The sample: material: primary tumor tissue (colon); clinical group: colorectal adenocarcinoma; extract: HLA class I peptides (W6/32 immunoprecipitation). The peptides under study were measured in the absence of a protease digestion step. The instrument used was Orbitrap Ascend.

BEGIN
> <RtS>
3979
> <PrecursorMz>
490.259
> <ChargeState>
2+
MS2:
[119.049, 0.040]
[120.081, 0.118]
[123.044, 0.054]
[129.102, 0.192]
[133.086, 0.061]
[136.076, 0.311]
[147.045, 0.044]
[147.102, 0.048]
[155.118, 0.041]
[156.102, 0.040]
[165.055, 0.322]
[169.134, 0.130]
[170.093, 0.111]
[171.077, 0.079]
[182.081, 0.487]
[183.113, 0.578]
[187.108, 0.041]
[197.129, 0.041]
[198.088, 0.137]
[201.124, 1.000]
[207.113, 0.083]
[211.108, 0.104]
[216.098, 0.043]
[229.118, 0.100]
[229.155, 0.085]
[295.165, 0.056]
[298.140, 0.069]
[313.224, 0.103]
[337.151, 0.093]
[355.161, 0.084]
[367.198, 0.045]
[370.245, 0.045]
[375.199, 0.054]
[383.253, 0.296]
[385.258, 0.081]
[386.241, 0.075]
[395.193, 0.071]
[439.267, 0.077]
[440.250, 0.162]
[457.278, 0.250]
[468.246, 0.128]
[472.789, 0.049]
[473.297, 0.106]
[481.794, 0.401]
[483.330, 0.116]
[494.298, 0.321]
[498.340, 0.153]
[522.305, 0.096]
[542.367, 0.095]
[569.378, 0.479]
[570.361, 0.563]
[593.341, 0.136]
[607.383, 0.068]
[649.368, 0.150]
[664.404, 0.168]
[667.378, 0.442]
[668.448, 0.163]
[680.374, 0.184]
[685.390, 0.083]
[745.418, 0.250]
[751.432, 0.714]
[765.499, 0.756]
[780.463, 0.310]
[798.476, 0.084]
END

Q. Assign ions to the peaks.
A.
  313.224 b3 +KAL
  370.245 b4 +G
  483.330 b5 +I
  570.361 b6 +S
  685.390 b7 +D
  183.113 b2-NH3
  667.378 b7-H2O
  542.367 a6
  120.081 immonium F

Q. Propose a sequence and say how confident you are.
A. KALGISDEF
Reliability: 98%
Probable co-eluting peptide: EVSGIKALY/2 at m/z 490.28, with y1 182.081, b2 229.118, y2 295.165, y4 494.298, y5 607.383, y6 664.404, y7 751.432, b8 798.476